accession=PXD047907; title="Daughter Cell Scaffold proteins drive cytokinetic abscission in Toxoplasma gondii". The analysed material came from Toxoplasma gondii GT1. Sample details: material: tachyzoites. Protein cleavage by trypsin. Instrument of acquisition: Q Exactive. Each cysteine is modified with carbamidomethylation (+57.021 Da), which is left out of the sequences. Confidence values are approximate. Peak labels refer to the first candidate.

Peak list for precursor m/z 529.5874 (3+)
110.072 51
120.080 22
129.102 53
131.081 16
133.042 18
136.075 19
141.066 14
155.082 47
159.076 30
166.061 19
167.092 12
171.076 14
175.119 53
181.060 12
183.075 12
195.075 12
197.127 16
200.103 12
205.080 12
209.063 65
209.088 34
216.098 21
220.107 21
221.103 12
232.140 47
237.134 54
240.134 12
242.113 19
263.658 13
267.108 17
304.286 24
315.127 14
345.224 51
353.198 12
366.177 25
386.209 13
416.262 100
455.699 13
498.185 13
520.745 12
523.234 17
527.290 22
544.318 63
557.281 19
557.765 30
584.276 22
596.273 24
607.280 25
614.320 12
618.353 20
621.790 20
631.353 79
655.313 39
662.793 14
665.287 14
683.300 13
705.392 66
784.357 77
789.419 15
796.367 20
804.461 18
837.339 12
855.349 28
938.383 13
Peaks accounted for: 416.262 y4 | 631.353 y6 | 544.318 y5 | 237.134 b2 | 175.119 y1 | 345.224 y3 | 110.072 imm. H | 232.140 y2 | 159.076 int GT | 855.349 b8 | 366.177 b3 | 596.273 b5 | 527.290 y5-NH3 | 216.098 int SQ | 267.108 int HE | 131.081 int GT-CO | 789.419 y8 | 665.287 b6-H2O | 141.066 int GT-H2O | 683.300 b6 | 386.209 y8-H2O++ | 938.383 b9-H2O | 200.103 int QA | 614.320 y6-NH3 | 837.339 b8-H2O
Likeliest peptide: VHETESDGTSQALGR
Confidence in the match: 99%
Modified residues: none | Theoretical neutral mass: 1585.7332 Da | Precursor mass error: +4.5 ppm | Share of listed intensity explained: 47% | Cleavages seen: 12 of 14 | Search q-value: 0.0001 | Organism: Toxoplasma gondii